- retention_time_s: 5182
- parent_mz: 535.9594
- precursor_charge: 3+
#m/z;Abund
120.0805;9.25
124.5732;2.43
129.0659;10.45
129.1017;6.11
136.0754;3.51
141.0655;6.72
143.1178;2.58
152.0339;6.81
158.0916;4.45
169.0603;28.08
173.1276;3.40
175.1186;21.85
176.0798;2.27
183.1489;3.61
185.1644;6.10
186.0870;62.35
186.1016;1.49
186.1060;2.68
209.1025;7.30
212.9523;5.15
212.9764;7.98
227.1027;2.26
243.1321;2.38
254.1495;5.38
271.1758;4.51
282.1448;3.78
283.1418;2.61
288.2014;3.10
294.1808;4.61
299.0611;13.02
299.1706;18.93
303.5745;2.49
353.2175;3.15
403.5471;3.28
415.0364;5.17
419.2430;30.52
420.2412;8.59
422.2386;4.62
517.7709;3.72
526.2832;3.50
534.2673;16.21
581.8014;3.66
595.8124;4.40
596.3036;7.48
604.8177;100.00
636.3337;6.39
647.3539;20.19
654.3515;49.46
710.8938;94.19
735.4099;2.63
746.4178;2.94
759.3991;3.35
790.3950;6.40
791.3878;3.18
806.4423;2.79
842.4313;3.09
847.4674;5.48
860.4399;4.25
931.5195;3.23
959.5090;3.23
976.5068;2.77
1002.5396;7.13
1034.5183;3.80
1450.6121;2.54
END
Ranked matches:
1. GQLVPLETVLDMLR + a sodium ion in place of a proton (+21.982 Da) (site open): 90%
Source protein: Adenylate kinase isoenzyme 1 (AK1, P00570)
Position in protein: 64-77
Organism: Bos taurus
Ion assignments: 604.8177 is y10++, 710.8938 is y12++, 186.0870 is b2, 654.3515 is y11++, 419.2430 is y3, 169.0603 is b2-NH3, 175.1186 is y1, 647.3539 is y5, 299.1706 is b3, 534.2673 is y4, 596.3036 is y10-NH3++, 847.4674 is y7, 271.1758 is a3, 158.0916 is a2, 595.8124 is y10-H2O++, 860.4399 is b8, 282.1448 is b3-NH3, 759.3991 is b7, 959.5090 is b9, 931.5195 is a9, 288.2014 is y2, 842.4313 is b8-H2O, 746.4178 is y6

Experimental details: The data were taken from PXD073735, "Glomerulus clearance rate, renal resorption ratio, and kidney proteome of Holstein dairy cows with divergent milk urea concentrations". The sample was obtained from Bos taurus. Sample details: strain: German Holstein; material: kidney cortex and medulla; medium: total mixed ration, 15% crude protein. The digest was prepared with trypsin. Run on Q Exactive HF.